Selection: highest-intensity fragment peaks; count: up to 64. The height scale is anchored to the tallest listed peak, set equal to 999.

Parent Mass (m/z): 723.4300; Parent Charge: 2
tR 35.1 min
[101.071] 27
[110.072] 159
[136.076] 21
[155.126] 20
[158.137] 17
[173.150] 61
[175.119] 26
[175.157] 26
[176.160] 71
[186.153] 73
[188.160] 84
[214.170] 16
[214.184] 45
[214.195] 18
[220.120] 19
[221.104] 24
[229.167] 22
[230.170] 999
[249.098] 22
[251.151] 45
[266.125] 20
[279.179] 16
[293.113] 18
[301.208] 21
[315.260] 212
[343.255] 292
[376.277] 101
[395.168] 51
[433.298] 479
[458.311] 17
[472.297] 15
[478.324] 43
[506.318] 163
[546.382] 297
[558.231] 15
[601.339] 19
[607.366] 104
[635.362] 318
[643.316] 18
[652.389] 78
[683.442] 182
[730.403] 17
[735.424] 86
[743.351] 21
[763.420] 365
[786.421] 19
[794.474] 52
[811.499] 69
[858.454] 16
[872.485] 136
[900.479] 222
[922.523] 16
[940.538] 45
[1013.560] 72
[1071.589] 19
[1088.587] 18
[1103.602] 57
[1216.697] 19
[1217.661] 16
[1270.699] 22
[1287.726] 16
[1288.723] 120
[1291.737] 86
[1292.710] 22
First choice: (tmt)-LYEQHLGK(tmt) [0.99]
Mass error: +0.7 ppm | Cleavages seen: 7 of 7 | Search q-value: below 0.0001 | Order not fixed by the main ion series: none
Assignments:
| m/z | ion |
|---|---|
| 376.277 | y1 |
| 433.298 | y2 |
| 546.382 | y3 |
| 683.442 | y4 |
| 811.499 | y5 |
| 940.538 | y6 |
| 1103.602 | y7 |
| 343.255 | b1 |
| 506.318 | b2 |
| 635.362 | b3 |
| 763.420 | b4 |
| 900.479 | b5 |
| 1013.560 | b6 |
| 794.474 | y5-NH3 |
| 315.260 | a1 |
| 478.324 | a2 |
| 607.366 | a3 |
| 735.424 | a4 |
| 872.485 | a5 |
| 251.151 | int HL |
| 266.125 | int QH |
| 293.113 | int YE |
| 395.168 | int EQH |
| 558.231 | int YEQH |
| 101.071 | Imm-Q |
| 110.072 | Imm-H |
| 136.076 | Imm-Y |
| 230.170 | tag ion |

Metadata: This one is from Mus musculus. Recorded for this sample: material: skeletal muscle. Digestion protease: trypsin. Instrument of acquisition: Q Exactive HF.